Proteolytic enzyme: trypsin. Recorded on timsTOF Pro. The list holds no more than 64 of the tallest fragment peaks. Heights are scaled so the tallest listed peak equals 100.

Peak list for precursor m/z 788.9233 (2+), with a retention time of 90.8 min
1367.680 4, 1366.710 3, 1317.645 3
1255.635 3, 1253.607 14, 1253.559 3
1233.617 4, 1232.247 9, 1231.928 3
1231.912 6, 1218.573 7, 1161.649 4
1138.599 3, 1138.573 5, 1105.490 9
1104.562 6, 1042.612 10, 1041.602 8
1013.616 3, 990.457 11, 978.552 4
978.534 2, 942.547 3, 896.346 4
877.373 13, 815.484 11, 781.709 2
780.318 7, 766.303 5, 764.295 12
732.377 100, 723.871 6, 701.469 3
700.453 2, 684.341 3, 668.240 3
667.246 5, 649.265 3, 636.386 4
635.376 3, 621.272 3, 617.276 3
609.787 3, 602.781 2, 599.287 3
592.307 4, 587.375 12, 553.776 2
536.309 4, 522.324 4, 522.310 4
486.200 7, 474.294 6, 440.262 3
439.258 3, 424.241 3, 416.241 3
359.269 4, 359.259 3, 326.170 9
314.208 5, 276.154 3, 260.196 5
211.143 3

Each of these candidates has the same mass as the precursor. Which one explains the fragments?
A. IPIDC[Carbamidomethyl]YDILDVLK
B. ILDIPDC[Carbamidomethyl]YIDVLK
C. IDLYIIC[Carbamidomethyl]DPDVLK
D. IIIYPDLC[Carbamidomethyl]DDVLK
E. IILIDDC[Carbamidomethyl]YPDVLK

Choose A, IPIDC[Carbamidomethyl]YDILDVLK. b and y ions matched to peaks: 18 for A, 8 for B, 6 for C, 6 for D and 6 for E.

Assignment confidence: high
Peak assignments: 211.143 b2, 260.196 y2, 326.170 internal PID, 359.269 y3, 439.258 b4, 474.294 y4, 486.200 internal PIDC[Carbamidomethyl], 587.375 y5, 599.287 b5, 649.265 internal PIDC[Carbamidomethyl]Y, 700.453 y6, 723.871 y12-NH3²⁺, 732.377 y12²⁺, 764.295 internal PIDC[Carbamidomethyl]YD, 815.484 y7, 877.373 b7, 978.552 y8, 990.457 b8, 1138.573 y9, 1218.573 b10, 1253.607 y10, 1317.645 b11, 1366.710 y11